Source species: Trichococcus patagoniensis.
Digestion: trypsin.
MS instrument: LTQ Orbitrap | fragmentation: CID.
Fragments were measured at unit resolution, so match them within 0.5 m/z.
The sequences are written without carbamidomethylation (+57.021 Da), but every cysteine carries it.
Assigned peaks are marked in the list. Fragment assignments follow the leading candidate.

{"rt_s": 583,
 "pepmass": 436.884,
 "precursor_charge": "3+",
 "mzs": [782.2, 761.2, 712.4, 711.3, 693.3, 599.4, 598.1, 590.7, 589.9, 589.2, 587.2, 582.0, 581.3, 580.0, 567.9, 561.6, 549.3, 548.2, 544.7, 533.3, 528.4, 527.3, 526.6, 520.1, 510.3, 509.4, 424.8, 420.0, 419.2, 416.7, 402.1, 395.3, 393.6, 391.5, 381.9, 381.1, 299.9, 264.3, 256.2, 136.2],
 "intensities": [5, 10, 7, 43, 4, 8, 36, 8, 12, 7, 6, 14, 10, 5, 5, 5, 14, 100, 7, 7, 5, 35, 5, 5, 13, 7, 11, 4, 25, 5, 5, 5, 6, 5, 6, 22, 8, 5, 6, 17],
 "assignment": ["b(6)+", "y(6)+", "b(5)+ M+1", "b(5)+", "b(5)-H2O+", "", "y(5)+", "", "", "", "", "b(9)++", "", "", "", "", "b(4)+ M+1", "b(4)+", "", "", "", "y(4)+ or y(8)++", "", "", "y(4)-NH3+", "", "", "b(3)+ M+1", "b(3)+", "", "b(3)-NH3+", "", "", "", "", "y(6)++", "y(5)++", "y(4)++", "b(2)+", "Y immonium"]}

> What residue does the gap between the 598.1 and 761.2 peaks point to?
Delta = 163.1; match: tyrosine (Y) (residue mass 163.1).

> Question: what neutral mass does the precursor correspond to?
1307.630 Da, which is the difference m/z − 1.00728 multiplied by 3.

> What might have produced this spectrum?
RVYEYANEHK
Assignment confidence: near certain, 99%
Alternative assignments: none found

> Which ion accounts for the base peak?
Ion: b(4)+. m/z: 548.2. Corresponds to the first 4 residues (RVYE), charge 1+.

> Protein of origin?
Translation initiation factor IF-2 (infB, A0A2T5IKA0), residues 5 to 14.